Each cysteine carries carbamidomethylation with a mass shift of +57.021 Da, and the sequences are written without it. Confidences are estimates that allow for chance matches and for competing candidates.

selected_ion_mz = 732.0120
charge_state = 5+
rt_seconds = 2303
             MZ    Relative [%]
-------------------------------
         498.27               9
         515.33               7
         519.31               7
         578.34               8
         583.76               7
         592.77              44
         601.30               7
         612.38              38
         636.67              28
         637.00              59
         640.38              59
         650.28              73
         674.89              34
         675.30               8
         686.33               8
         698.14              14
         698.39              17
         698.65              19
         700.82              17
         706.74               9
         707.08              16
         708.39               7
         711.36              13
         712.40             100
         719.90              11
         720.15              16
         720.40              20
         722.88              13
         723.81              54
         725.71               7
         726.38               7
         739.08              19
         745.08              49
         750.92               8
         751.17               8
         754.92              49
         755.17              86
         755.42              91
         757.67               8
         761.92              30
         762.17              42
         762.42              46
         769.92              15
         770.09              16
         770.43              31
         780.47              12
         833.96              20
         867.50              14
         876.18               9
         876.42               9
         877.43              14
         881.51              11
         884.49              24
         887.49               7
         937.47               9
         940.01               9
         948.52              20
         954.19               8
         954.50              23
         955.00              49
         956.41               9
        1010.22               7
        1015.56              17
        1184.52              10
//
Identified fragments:
- 515.33: y(5)
- 612.38: y(6)
- 780.47: y(8)
- 867.50: y(9)
- 712.40: y(14)++
- 769.92: y(15)++
- 833.96: y(16)++
- 884.49: y(17)++
- 948.52: y(18)++
- 708.39: y(21)+++
- 770.09: y(23)+++
- 640.38: b(6)
- 881.51: b(9)
- 519.31: b(10)++
- 674.89: b(13)++
- 706.74: b(21)+++
- 745.08: b(22)+++
- 887.49: b(26)+++
- 1015.56: b(30)+++
- 940.01: y(18)-NH3++
- 707.08: b(21)+++ iso1
- 770.43: y(23)+++ iso1
Sequence: LGRVVDGLARPVDGKGAVQTKDSRAIESPAPGIVAR [90%]
Backbone bonds with an ion: 15 of 35; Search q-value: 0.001; Protein's organism: Chlamydomonas reinhardtii; Cleavage: one end was not made by the enzyme; Order taken from the database: L1-D6, G7-A9, P11-D13, G14-K15, G16-V18, S23-I26, P29-A30, G32-R36

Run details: Sample from Chlamydomonas reinhardtii. Native lysate fractionated on BioSep SEC-s-4000; fractions crosslinked with 0.5 mM DSSO for 1 h, ultrafiltered, reduced/alkylated, digested with trypsin or chymotrypsin, C18 desalted; Orbitrap Fusion Lumos, 135 min data-dependent MS2 (CID) and MS3 (HCD) crosslink method. The sample: run type: fraction series; strain: UTEX 90; material: whole-cell native extract; treatment: DSSO crosslinking (0.5 mM, 1 hour); extract: size exclusion chromatography fraction of native extract; fraction: SEC fraction 6. Enzyme: chymotrypsin. Run on Orbitrap Fusion Lumos, fragmented with CID.